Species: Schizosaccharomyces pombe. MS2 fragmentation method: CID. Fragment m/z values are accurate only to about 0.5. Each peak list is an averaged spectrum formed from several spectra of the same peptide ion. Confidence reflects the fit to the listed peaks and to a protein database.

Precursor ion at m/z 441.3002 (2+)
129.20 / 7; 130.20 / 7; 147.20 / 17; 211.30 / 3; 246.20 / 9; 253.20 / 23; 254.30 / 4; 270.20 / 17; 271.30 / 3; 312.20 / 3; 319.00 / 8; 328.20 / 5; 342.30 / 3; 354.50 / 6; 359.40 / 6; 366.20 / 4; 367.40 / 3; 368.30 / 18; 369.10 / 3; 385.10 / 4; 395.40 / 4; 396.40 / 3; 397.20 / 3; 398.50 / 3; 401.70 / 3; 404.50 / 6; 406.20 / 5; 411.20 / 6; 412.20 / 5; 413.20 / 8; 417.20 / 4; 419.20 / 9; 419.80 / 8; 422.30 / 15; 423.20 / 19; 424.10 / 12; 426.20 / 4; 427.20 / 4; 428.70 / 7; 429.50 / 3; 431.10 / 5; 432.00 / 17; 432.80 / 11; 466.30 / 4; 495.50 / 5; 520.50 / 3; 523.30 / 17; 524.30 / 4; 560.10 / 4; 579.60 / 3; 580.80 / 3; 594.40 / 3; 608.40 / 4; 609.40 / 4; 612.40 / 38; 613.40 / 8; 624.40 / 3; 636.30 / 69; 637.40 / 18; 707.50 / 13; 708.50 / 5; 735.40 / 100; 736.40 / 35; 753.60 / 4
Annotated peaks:
147.20: y(1)+
246.20: y(2)+
612.40: y(6)+
270.20: b(2)+
523.30: b(5)+
636.30: b(6)+
735.40: b(7)+
368.30: b(7)++
342.30: y(3)-NH3+
253.20: b(2)-NH3+
406.20: b(4)-H2O+
707.50: a(7)+
524.30: b(5)+ M+1
613.40: y(6)+ M+1
637.40: b(6)+ M+1
736.40: b(7)+ M+1
Rank 1: LRPGVLVK (99%)
PTMs: none
Formula: C41H76N12O9
Explained intensity: 60%
Bond coverage: 4 of 7
From protein: S-adenosylmethionine synthase (sam1, O60198)
Order not shown by the fragments: L1-R2, P3-V5